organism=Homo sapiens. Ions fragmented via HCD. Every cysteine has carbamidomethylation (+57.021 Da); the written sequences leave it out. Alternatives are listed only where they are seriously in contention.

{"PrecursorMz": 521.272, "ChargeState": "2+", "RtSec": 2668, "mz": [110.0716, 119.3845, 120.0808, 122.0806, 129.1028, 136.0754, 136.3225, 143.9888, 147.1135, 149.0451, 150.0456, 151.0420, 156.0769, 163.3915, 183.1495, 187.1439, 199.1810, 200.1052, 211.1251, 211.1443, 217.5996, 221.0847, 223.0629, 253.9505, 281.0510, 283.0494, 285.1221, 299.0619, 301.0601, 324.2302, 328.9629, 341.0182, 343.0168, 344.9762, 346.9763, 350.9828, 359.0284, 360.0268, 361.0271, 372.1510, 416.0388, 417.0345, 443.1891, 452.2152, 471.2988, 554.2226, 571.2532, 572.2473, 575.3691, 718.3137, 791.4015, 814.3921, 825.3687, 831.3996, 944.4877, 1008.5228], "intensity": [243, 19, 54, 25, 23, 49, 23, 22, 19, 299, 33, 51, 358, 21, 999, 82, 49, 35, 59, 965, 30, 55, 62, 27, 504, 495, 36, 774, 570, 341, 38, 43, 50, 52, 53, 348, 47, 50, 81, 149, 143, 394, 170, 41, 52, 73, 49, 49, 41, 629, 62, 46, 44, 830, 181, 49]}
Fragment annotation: y1 at 156.0769, y2 at 285.1221, y3 at 372.1510, y4 at 443.1891, y5 at 571.2532, y6 at 718.3137, y7 at 831.3996, y8 at 944.4877, b2 at 211.1443, b3 at 324.2302, b4 at 471.2988, y5-NH3 at 554.2226, a2 at 183.1495, internal QA at 200.1052, immonium H at 110.0716, immonium F at 120.0808
Candidates, best first:
  PLLFQASEH, almost certain
PTMs: none; Chemical formula: C48H72N12O14; Protein match: Conserved oligomeric Golgi complex subunit 5 (COG5, Q9UP83); Protein's organism: Homo sapiens; Residues whose order the peaks leave open: none